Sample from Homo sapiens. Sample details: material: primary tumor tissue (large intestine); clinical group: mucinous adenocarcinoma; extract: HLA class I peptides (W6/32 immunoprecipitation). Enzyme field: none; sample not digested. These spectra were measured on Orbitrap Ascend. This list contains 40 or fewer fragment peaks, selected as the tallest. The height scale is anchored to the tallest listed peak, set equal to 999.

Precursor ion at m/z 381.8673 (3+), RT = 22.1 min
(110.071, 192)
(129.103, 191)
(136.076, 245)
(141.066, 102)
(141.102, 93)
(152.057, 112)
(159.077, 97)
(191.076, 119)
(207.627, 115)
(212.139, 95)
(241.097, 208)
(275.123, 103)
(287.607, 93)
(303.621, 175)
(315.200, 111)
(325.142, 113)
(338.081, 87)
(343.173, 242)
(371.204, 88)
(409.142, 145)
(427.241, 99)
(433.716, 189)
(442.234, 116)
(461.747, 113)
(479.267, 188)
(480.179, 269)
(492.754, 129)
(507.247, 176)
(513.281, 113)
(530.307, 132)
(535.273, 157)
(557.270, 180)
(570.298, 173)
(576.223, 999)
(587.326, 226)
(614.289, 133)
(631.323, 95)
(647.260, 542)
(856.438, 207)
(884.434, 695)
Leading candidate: GERVDGNRQI
Probability: 99%
Chemical formula: C45H78N18O17 | Mass error: +0.7 ppm | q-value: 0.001 | Neutral mass: 1142.580 Da | Order not shown by the fragments: G1-E2, N7-R8, Q9-I10
Ions assigned:
- 159.077: a2
- 343.173: b3
- 371.204: RVD internal
- 433.716: b8-H2O^2+
- 442.234: b4
- 479.267: y8^2+
- 513.281: y4-NH3
- 530.307: y4
- 535.273: y9-NH3^2+
- 557.270: b5
- 570.298: y5-NH3
- 587.326: y5
- 614.289: b6
- 856.438: a8
- 884.434: b8